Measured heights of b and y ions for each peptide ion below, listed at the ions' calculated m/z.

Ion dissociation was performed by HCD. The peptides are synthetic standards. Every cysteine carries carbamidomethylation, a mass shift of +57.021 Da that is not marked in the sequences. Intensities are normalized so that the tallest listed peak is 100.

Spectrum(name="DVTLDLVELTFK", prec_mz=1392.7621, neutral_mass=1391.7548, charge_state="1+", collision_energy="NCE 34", ms2=[(147.113, 7, "y1"), (215.103, 10, "b2"), (294.181, 22, "y2"), (316.150, 35, "b3"), (395.229, 33, "y3"), (429.234, 23, "b4"), (508.313, 60, "y4"), (544.261, 100, "b5"), (637.356, 65, "y5"), (657.345, 96, "b6"), (736.424, 30, "y6"), (756.414, 56, "b7"), (849.508, 29, "y7"), (885.456, 40, "b8"), (964.535, 11, "y8"), (998.540, 8, "b9"), (1077.619, 4, "y9"), (1099.588, 5, "b10"), (1178.667, 5, "y10"), (1277.735, 2, "y11")])

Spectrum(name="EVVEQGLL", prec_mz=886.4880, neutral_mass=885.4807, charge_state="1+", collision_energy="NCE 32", ms2=[(132.102, 8, "y1"), (229.118, 100, "b2"), (245.186, 11, "y2"), (328.187, 28, "b3"), (430.266, 16, "y4"), (457.229, 16, "b4"), (559.309, 7, "y5"), (642.309, 29, "b6")])

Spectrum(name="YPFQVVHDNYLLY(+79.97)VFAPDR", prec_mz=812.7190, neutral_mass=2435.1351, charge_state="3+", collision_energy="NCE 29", ms2=[(175.119, 21, "y1"), (261.123, 14, "b2"), (290.146, 2, "y2"), (387.199, 60, "y3"), (408.192, 5, "b3"), (436.227, 3, "b7++"), (458.236, 59, "y4"), (493.740, 8, "b8++"), (530.747, 26, "y8++"), (536.250, 6, "b4"), (550.762, 74, "b9++"), (587.289, 10, "y9++"), (605.304, 100, "y5"), (632.293, 78, "b10++"), (635.319, 5, "b5"), (688.835, 29, "b11++"), (704.373, 60, "y6"), (734.387, 6, "b6"), (745.377, 15, "b12++"), (851.885, 8, "y13++"), (866.892, 35, "b13++"), (871.446, 5, "b7"), (901.419, 4, "y14++"), (916.426, 5, "b14++"), (947.402, 99, "y7"), (950.953, 5, "y15++"), (986.473, 5, "b8"), (1014.983, 3, "y16++"), (1060.486, 82, "y8"), (1088.517, 18, "y17++"), (1100.516, 19, "b9"), (1137.043, 6, "y18++"), (1173.570, 29, "y9"), (1263.579, 24, "b10"), (1336.634, 5, "y10"), (1376.663, 20, "b11"), (1450.677, 3, "y11"), (1489.747, 3, "b12"), (1565.704, 3, "y12"), (1702.762, 1, "y13")])

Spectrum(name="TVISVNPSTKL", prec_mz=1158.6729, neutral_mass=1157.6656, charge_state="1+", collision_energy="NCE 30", ms2=[(201.123, 16, "b2"), (260.197, 4, "y2"), (314.207, 12, "b3"), (361.245, 10, "y3"), (401.239, 10, "b4"), (545.329, 100, "y5"), (614.351, 10, "b6"), (659.372, 39, "y6"), (758.441, 8, "y7"), (845.473, 18, "y8"), (958.557, 11, "y9")])

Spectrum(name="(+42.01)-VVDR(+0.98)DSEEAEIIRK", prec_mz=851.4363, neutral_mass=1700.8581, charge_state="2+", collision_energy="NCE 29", ms2=[(147.113, 13, "y1"), (241.155, 29, "b2"), (303.214, 15, "y2"), (356.182, 15, "b3"), (416.298, 12, "y3"), (529.382, 29, "y4"), (537.793, 11, "y9++"), (595.307, 11, "y10++"), (673.849, 11, "y11++"), (729.462, 12, "y6"), (731.363, 28, "y12++"), (780.897, 36, "y13++"), (858.504, 29, "y7"), (987.547, 26, "y8"), (1074.579, 53, "y9"), (1189.606, 100, "y10"), (1346.691, 8, "y11"), (1461.718, 10, "y12")])

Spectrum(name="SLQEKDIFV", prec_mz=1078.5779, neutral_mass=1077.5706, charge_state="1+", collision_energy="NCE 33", ms2=[(201.123, 22, "b2"), (265.155, 3, "y2"), (329.182, 28, "b3"), (458.225, 21, "b4"), (586.320, 6, "b5"), (621.361, 13, "y5"), (701.346, 100, "b6"), (814.430, 28, "b7"), (961.499, 4, "b8")])

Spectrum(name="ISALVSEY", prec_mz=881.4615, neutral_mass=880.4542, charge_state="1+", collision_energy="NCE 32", ms2=[(182.081, 5, "y1"), (201.123, 8, "b2"), (272.160, 100, "b3"), (311.124, 4, "y2"), (385.245, 40, "b4"), (398.156, 7, "y3"), (484.313, 9, "b5"), (497.224, 4, "y4"), (571.345, 2, "b6")])